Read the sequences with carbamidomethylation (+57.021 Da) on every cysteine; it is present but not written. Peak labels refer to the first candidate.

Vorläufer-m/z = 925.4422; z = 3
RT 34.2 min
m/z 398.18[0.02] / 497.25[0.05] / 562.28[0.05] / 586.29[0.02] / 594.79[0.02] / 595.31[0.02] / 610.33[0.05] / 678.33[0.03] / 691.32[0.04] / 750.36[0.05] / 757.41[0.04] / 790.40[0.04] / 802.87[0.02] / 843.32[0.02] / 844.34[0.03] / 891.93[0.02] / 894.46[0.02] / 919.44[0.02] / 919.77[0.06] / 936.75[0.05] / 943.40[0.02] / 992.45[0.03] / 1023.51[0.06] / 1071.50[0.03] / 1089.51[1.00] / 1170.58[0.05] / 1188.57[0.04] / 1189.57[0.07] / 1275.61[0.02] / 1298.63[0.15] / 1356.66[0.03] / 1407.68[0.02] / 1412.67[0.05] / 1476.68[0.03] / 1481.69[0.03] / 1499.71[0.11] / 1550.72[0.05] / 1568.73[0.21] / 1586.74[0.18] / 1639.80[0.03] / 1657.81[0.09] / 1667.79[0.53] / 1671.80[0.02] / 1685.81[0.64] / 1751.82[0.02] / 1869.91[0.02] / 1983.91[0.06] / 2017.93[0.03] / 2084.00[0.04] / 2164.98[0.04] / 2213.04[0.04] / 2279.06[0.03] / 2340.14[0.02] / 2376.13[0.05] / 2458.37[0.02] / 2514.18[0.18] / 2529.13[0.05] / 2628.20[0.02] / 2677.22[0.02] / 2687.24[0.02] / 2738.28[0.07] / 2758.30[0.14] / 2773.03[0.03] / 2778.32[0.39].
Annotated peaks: y6 562.28, y7 +E 691.32, y8 +V 790.40, y10 +SD 992.45, y11 +P 1089.51, y12 +V 1188.57, y12^2 594.79, y13 +S 1275.61, y16 +GGS 1476.68, y17^2 +Q 802.87, y18 +F 1751.82, y20 +HE 2017.93, y21 +F 2164.98, y24 +HVI 2514.18, y25 +Y 2677.22, b3 +PYH 398.18, b4 +V 497.25, b5 +I 610.33, b6 +F 757.41, b7 +H 894.46, b8 +E 1023.51, b9 +F 1170.58, b10 +Q 1298.63, b11^2 +G 678.33, b12 +G 1412.67, b13 +S 1499.71, b13^2 750.36, b14 +S 1586.74, b15 +V 1685.81, b16^2 +P 891.93, b17 +S 1869.91, b19 +DV 2084.00, b20 +E 2213.04, b24 2529.13, b25 +V 2628.20, y11-H2O 1071.50, b13-H2O 1481.69, b14-H2O 1568.73, b15-H2O 1667.79, a15 1657.81, prec-H2O^3 919.44, prec-NH3^3 919.77
Peptide: PYHVIFHEFQGGSSVPSDVEGSGDVK (99%)
PTMs: none | Precursor mass error: +2.3 ppm | Intensity explained: 78% | Cleavages seen: 22 of 25 | Measured neutral mass: 2773.305 Da | Residues the ladder does not order: G21-D24

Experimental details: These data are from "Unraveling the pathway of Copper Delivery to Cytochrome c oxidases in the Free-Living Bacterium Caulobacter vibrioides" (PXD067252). The sample was taken from Caulobacter vibrioides NA1000. Sample conditions: strain: NA1000; material: whole cells. Proteins were subjected to digestion with trypsin. The mass spectrometer was timsTOF Pro.